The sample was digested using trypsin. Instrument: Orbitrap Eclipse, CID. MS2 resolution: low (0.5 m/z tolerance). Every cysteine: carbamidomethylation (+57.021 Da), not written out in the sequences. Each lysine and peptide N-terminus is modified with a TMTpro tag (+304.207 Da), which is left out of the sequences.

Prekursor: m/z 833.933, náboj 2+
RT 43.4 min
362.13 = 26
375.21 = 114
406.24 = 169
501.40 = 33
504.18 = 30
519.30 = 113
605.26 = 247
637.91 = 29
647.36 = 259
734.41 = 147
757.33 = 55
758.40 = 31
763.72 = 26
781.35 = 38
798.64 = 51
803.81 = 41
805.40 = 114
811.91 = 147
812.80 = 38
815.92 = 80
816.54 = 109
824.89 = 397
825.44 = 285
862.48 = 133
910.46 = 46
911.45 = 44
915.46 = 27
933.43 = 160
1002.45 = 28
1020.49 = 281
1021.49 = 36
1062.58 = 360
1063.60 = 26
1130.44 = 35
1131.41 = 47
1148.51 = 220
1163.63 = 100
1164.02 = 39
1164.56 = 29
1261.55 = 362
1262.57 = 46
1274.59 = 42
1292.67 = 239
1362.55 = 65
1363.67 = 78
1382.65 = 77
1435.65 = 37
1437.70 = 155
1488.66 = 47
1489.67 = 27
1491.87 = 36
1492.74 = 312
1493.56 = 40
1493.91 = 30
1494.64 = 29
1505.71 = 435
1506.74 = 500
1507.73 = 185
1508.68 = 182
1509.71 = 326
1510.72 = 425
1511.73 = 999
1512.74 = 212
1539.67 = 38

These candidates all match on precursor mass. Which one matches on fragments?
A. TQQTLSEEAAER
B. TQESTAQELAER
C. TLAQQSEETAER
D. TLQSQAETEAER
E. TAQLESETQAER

TLQSQAETEAER, choice D. Looking at matched b and y ions, we get 7 for A, 7 for B, 12 for C, 18 for D and 10 for E.

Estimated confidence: 99%
Matched peaks:
824.89	precursor-H2O(2+)
1261.55	y11
1062.58	b7
1492.74	b11
1020.49	y9
647.36	b3
605.26	y5
1292.67	b9
1148.51	y10
406.24	b1
933.43	y8
734.41	b4 or y6
862.48	b5
375.21	y3
805.40	y7
519.30	b2
1163.63	b8
1363.67	b10
1131.41	y10-NH3
1262.57	y11 isotope
1274.59	b9-H2O
1493.56	b11 isotope
1021.49	y9 isotope
1130.44	y10-H2O
501.40	b2-H2O
504.18	y4
1002.45	y9-H2O
1063.60	b7 isotope